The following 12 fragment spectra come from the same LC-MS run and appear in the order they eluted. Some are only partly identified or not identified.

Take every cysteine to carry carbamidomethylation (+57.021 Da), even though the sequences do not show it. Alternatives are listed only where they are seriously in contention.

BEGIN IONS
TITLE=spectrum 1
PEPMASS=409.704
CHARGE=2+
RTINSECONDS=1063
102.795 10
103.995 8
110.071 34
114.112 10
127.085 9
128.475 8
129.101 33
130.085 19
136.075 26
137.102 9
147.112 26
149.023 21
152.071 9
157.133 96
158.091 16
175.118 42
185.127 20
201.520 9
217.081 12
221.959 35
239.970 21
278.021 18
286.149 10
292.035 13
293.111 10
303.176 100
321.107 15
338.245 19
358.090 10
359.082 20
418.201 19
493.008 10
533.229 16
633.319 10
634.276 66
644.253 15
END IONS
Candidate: ALTDDQR (fairly confident, 90%)
Chemical formula: C32H55N11O14
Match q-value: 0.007
Peak labels: a2 157.133, y1-NH3 158.091, y1 175.118, b2 185.127, int(TD) 217.081, y2-NH3 286.149, y2 303.176, y3 418.201, y4 533.229, y5 634.276

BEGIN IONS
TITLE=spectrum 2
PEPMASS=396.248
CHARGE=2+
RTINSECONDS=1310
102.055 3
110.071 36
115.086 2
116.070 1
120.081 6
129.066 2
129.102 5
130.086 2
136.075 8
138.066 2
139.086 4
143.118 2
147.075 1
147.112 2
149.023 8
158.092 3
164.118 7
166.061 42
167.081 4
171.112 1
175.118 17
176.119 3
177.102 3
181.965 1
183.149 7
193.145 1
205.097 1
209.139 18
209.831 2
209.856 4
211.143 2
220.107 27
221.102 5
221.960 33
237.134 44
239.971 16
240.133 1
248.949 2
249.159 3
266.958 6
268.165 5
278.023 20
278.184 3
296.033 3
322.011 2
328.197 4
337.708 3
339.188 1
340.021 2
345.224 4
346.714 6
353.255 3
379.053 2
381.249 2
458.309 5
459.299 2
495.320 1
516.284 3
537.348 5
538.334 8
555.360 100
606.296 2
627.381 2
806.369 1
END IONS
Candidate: VHPIGIR (fairly confident, 85%)
Chemical formula: C36H62N12O8
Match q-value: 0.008
Peak labels: imm(H) 110.071, int(IG-CO) 143.118, y1-NH3 158.092, int(IG) 171.112, y1 175.118, int(PI-CO) 183.149, a2 209.139, int(PI) 211.143, b2 237.134, int(PIG) 268.165, y5 2+ 278.184, y3-NH3 328.197, y3 345.224, y6 2+ 346.714, int(PIGI) 381.249, y4 458.309, y5-NH3 538.334, y5 555.360

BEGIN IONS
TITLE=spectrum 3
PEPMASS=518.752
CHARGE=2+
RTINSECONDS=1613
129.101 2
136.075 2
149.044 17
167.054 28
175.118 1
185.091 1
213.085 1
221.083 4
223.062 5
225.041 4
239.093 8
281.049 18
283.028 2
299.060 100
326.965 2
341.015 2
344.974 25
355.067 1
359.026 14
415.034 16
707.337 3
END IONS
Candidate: ETVGSEMGVK (tentative, 60%)
Peak labels: y1-H2O 129.101, b2-H2O 213.085, y7 707.337

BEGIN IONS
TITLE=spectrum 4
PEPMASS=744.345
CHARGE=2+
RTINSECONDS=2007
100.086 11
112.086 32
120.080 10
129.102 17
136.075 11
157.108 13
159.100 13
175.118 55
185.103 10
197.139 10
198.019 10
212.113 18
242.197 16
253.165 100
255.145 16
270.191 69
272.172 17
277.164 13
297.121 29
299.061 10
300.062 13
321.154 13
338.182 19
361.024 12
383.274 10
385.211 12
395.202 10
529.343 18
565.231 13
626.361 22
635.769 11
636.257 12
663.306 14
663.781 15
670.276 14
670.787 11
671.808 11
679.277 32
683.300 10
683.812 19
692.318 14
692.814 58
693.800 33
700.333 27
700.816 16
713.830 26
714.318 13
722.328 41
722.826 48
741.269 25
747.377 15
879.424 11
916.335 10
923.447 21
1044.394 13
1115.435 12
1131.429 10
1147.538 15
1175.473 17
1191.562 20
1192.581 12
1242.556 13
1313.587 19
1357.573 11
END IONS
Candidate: unassigned

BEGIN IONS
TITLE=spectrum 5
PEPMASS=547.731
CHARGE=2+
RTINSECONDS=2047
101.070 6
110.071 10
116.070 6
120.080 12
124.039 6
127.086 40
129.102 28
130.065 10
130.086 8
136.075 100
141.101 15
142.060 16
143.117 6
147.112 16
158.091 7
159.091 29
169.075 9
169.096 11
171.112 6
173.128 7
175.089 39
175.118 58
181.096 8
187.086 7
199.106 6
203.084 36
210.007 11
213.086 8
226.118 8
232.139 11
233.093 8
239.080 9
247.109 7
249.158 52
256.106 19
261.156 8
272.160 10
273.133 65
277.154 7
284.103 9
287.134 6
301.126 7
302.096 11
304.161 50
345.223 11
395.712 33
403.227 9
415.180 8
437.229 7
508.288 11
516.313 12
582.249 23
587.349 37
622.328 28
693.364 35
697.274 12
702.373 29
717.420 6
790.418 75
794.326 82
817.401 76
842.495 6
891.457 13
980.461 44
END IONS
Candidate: NWPDYDER (fairly confident, 85%)
Chemical formula: C48H63N13O17
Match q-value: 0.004
Peak labels: imm(Y) 136.075, y1-NH3 158.091, imm(W) 159.091, y1 175.118, a2 273.133, b2-NH3 284.103, y2-NH3 287.134, b2 301.126, y2 304.161, y4 582.249, y5 697.274, y6 794.326

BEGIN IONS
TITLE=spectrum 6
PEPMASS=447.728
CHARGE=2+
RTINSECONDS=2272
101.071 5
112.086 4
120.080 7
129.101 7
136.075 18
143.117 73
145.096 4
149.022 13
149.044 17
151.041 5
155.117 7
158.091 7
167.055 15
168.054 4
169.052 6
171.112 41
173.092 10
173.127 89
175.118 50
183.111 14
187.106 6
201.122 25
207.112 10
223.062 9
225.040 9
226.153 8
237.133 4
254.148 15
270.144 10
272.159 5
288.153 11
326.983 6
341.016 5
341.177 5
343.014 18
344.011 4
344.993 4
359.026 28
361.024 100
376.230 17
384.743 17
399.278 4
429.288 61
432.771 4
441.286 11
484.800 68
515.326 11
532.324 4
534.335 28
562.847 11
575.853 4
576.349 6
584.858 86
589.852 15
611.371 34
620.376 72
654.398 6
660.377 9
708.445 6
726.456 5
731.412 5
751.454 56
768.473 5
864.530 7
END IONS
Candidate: none found

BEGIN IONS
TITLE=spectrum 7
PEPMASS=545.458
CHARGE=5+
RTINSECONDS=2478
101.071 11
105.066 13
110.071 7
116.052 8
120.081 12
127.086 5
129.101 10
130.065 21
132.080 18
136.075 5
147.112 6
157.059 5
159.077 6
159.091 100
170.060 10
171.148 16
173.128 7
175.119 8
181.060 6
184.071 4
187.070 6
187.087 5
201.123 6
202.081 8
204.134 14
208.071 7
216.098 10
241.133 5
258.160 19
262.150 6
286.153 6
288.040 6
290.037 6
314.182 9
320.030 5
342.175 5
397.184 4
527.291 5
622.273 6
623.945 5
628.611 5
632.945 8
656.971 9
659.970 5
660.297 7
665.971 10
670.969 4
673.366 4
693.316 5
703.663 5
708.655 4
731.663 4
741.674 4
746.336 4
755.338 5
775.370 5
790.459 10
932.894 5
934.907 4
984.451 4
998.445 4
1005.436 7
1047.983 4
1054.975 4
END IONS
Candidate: not identified

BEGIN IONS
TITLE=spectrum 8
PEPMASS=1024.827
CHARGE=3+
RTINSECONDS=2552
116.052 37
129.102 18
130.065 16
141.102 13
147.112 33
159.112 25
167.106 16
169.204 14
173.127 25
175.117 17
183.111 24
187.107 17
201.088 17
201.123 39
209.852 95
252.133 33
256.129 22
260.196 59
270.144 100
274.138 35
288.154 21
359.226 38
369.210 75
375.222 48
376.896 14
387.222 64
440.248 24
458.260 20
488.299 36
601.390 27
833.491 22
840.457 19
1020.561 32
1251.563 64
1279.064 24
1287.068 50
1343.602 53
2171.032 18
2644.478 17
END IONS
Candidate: no reliable match

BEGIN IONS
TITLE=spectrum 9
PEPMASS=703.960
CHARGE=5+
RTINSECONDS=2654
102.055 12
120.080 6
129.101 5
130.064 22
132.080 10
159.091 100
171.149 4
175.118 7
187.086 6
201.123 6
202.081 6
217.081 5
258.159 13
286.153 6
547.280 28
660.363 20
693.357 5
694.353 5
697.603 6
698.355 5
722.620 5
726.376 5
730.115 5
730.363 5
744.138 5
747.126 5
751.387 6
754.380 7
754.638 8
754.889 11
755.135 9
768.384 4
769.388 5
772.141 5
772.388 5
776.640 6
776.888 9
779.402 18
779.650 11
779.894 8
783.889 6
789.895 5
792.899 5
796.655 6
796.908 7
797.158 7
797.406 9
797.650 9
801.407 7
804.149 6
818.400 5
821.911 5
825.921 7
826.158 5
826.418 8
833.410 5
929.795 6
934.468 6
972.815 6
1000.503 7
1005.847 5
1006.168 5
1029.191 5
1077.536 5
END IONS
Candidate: not identified

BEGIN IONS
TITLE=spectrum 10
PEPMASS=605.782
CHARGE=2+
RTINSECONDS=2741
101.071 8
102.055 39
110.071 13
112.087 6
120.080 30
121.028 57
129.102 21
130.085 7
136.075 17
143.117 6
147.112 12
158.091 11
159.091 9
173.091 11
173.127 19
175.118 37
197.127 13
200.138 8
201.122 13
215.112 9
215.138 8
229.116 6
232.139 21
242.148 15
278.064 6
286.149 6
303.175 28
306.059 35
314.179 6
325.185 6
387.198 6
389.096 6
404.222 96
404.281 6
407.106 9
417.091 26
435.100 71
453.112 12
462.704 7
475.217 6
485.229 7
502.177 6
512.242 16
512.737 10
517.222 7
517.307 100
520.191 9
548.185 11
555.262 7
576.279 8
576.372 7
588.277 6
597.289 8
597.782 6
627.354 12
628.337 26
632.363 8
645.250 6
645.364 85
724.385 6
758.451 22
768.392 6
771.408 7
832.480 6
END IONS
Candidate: no confident match

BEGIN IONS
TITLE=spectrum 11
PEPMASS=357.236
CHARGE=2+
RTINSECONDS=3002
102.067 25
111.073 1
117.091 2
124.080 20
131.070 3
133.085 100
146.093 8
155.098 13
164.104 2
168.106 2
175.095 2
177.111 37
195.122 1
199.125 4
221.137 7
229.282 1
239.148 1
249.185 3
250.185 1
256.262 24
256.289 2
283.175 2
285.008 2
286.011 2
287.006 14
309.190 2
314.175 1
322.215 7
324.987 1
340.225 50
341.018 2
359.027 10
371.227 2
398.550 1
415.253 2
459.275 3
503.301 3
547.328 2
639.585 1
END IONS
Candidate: unidentified

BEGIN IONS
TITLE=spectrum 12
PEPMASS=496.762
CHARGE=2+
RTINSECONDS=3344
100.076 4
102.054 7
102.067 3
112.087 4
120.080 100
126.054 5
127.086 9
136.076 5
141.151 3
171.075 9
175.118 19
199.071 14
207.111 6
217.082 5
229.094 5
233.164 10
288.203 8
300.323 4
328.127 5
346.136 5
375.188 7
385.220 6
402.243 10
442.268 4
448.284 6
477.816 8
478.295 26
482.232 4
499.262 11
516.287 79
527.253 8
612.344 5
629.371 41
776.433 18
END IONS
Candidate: unassigned

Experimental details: Enzyme used for proteolysis: trypsin. Tandem mass spectra were obtained on Q Exactive HF-X.